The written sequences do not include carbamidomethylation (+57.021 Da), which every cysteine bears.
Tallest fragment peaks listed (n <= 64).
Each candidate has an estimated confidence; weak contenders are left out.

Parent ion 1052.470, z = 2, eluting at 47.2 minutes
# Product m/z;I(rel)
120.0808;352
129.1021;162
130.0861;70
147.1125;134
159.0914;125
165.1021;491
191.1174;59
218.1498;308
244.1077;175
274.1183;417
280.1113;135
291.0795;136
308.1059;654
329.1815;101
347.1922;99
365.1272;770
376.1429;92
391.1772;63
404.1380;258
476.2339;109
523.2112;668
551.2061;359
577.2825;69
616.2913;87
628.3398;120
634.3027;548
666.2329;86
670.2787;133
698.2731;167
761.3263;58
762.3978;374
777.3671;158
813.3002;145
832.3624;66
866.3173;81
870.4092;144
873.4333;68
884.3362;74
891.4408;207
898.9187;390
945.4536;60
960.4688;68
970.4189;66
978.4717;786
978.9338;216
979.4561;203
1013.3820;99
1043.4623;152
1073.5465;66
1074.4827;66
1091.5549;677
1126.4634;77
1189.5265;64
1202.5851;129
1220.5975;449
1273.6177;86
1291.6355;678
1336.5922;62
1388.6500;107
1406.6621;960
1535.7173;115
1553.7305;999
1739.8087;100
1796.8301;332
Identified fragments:
120.0808: imm F
129.1021: y1-H2O
130.0861: y1-NH3
147.1125: y1
159.0914: imm W
218.1498: y2
244.1077: internal GW
280.1113: a2
308.1059: b2
329.1815: y3-H2O
347.1922: y3
365.1272: b3
391.1772: internal GWF
404.1380: internal CGW
476.2339: y4
523.2112: a4
551.2061: b4
577.2825: y5
616.2913: y6-H2O
634.3027: y6
670.2787: a5
698.2731: b5
762.3978: y7
777.3671: y14++
813.3002: b6
870.4092: y15++
873.4333: y8-H2O
884.3362: b7
891.4408: y8
898.9187: y16++
960.4688: y9-H2O
970.4189: b17-H2O++
978.4717: y9
978.9338: y17++
1013.3820: b8
1043.4623: parent-H2O++
1073.5465: y10-H2O
1091.5549: y10
1126.4634: b9
1202.5851: y11-H2O
1220.5975: y11
1273.6177: y12-H2O
1291.6355: y12
1388.6500: y13-H2O
1406.6621: y13
1535.7173: y14-H2O
1553.7305: y14
1739.8087: y15
1796.8301: y16
Assignment: FCGWFDAELSEKGTEEAK - 99%
Calculated monoisotopic mass: 2102.9255 Da
Explained intensity: 87%
Cleavages seen: 17 of 17
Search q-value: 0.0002

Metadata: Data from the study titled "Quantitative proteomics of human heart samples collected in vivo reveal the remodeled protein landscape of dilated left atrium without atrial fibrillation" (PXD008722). Taxonomy: Homo sapiens. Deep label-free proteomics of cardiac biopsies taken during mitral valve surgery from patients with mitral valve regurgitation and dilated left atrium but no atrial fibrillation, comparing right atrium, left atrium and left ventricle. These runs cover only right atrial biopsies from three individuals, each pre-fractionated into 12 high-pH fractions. Recorded for this sample: material: right atrium biopsy; clinical group: mitral valve regurgitation; fraction: 1. The protein sample was treated with trypsin for digestion. The measurements used Q Exactive as the mass spectrometer and HCD for fragmentation.